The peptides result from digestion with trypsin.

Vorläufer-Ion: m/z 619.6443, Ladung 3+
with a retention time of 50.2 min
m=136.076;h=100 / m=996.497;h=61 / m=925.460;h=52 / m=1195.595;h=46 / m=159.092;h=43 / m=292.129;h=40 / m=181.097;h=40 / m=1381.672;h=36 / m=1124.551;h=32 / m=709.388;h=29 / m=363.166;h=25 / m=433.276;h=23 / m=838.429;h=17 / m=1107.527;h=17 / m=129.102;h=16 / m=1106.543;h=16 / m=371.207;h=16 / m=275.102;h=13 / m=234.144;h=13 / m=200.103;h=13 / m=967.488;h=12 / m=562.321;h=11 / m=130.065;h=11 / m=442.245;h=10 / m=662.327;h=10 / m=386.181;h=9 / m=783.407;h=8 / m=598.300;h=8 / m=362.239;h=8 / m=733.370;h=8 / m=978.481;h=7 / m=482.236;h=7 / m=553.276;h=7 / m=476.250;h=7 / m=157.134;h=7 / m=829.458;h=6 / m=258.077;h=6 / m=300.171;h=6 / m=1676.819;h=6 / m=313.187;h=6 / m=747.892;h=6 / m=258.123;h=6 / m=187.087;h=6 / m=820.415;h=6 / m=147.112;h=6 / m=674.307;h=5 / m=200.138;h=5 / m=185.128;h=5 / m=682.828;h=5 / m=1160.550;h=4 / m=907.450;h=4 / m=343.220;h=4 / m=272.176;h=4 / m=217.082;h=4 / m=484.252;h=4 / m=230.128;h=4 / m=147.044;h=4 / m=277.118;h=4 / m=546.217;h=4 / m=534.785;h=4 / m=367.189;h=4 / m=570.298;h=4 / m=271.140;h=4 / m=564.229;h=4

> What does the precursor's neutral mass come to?
1855.911 Da, i.e. (m/z − 1.00728) × 3.

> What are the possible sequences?
YQALWAQASEFEAKSK [99%]

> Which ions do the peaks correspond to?
136.076	Imm-Y
996.497	y9
925.460	y8
1195.595	y11
159.092	Imm-W
292.129	b2
1381.672	y12
1124.551	y10
709.388	y6
363.166	b3
433.276	y4
838.429	y7
1107.527	y10-NH3
129.102	y1-H2O
1106.543	y10-H2O
371.207	int ALW
275.102	b2-NH3
234.144	y2
200.103	int QA
562.321	y5
442.245	int ALWA
662.327	b5
386.181	int WAQ
783.407	y14²⁺
598.300	y11²⁺
362.239	y3
733.370	b6
978.481	y9-H2O
476.250	b4
157.134	int AL-CO
300.171	int LW
1676.819	y15-NH3
313.187	int QAL
258.123	int WA
820.415	y7-H2O
147.112	y1
200.138	int AK
185.128	int AL
682.828	y12-NH3²⁺
907.450	y8-H2O
272.176	int LW-CO
217.082	int SE
230.128	int WA-CO
277.118	int EF
271.140	int AQA

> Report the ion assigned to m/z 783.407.
m/z 783.407 is due to y14²⁺, that is, the last 14 residues (ALWAQASEFEAKSK), charge 2+.

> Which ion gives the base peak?
m/z 136.076, ion Imm-Y, the immonium ion of tyrosine.